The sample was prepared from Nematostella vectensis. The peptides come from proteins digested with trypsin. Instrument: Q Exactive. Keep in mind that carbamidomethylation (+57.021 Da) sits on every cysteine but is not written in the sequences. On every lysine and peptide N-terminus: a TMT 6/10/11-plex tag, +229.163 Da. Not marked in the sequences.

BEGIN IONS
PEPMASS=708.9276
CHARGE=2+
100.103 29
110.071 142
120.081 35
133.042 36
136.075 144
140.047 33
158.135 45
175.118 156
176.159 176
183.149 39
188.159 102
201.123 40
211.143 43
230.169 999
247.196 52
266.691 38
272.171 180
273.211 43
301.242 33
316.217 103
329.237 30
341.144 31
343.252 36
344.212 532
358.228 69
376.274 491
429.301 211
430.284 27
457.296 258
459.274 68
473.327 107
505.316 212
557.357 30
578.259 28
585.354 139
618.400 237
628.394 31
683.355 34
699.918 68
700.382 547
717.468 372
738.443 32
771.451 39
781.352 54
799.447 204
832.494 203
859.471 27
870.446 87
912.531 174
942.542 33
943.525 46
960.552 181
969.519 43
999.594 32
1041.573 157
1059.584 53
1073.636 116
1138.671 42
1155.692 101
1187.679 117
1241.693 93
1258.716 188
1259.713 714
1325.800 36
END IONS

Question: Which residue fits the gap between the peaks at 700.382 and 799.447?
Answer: The step is 99.065; valine (V) has residue mass 99.068 and matches it.

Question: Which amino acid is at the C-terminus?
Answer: Lysine (K)

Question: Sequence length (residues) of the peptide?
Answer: Length: 8 residues.

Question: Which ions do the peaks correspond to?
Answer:
376.274,y1
505.316,y2
618.400,y3
717.468,y4
832.494,y5
960.552,y6
1073.636,y7
344.212,b1
457.296,b2
585.354,b3
700.382,b4
799.447,b5
912.531,b6
1041.573,b7
942.542,y6-H2O
943.525,y6-NH3
683.355,b4-NH3
316.217,a1
429.301,a2
557.357,a3
771.451,a5
699.918,precursor-H2O++
230.169,whole tag

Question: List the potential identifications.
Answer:
1. NIQDVLEK (0.99)